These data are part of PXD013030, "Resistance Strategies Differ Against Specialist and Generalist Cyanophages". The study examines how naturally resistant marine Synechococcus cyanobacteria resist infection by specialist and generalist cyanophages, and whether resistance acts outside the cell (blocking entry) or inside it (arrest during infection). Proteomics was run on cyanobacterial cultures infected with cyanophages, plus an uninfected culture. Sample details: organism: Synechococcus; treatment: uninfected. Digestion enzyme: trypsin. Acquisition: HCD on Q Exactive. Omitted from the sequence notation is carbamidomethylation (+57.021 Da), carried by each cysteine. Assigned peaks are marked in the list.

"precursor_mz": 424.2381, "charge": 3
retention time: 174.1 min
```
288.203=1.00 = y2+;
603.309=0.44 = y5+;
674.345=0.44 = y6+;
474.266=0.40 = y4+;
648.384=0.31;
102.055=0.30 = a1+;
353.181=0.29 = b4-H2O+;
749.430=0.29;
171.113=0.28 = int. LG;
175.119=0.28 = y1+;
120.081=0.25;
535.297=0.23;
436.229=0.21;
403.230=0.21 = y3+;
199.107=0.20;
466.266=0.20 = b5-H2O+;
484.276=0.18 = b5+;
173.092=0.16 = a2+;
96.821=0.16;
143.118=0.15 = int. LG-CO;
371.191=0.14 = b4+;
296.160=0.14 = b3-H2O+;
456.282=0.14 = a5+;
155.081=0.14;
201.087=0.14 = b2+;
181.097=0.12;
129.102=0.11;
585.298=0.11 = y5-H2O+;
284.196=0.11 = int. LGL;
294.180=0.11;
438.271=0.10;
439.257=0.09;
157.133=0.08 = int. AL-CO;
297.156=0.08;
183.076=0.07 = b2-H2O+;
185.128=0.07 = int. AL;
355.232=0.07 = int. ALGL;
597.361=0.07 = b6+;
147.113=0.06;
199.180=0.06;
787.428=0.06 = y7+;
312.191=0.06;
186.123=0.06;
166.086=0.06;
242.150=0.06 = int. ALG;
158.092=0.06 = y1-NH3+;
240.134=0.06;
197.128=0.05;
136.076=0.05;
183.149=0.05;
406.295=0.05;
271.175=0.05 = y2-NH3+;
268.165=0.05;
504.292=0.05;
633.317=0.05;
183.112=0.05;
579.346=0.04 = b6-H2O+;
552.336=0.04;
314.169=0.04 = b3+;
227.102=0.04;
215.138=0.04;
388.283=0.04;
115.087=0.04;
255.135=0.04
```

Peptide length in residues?
12 amino acid residues.

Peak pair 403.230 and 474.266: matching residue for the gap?
Delta = 71.036; match: alanine (A) (residue mass 71.037).

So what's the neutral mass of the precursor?
1269.692 Da [(m/z − 1.00728) × 3].

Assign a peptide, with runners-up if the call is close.
EALGLLAEADLR
Confidence: 99%

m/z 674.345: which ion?
The peak at m/z 674.345 is assigned to y6+, which represents the last 6 residues (AEADLR), charge 1+.

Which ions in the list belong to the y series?
y1, y2, y3, y4, y5, y6 and y7.

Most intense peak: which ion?
At m/z 288.203: y2+, corresponding to the last 2 residues (LR), charge 1+.